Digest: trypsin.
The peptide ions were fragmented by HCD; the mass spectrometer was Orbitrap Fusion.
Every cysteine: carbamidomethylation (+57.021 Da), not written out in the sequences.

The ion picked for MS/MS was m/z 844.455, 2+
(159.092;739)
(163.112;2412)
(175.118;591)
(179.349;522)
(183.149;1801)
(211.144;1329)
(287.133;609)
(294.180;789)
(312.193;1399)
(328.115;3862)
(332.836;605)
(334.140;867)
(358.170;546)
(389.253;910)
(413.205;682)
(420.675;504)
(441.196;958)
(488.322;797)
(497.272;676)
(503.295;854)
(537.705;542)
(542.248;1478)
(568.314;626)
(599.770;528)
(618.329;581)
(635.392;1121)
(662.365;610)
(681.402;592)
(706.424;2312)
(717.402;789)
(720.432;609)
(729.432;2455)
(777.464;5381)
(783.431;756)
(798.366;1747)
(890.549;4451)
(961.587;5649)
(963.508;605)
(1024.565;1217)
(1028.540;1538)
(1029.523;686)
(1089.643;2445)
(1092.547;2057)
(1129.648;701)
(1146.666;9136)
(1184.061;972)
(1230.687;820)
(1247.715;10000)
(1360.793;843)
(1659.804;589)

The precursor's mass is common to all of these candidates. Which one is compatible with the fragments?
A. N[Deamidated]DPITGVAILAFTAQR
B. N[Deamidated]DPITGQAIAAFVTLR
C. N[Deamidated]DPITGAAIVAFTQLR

Option: B; peptide: N[Deamidated]DPITGQAIAAFVTLR.

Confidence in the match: 98%
Peak assignments: 175.118 = y1+, 389.253 = y3+, 488.322 = y4+, 635.392 = y5+, 706.424 = y6+, 777.464 = y7+, 890.549 = y8+, 961.587 = y9+, 1089.643 = y10+, 1146.666 = y11+, 1247.715 = y12+, 1360.793 = y13+, 729.432 = y14++, 328.115 = b3+, 441.196 = b4+, 542.248 = b5+, 798.366 = b8+, 1129.648 = y11-NH3+, 1230.687 = y12-NH3+, 720.432 = y14-H2O++, 413.205 = a4+, 183.149 = internal PI-CO, 211.144 = internal PI, 294.180 = internal PIT-H2O, 312.193 = internal PIT, 497.272 = internal PITGQ, 568.314 = internal PITGQA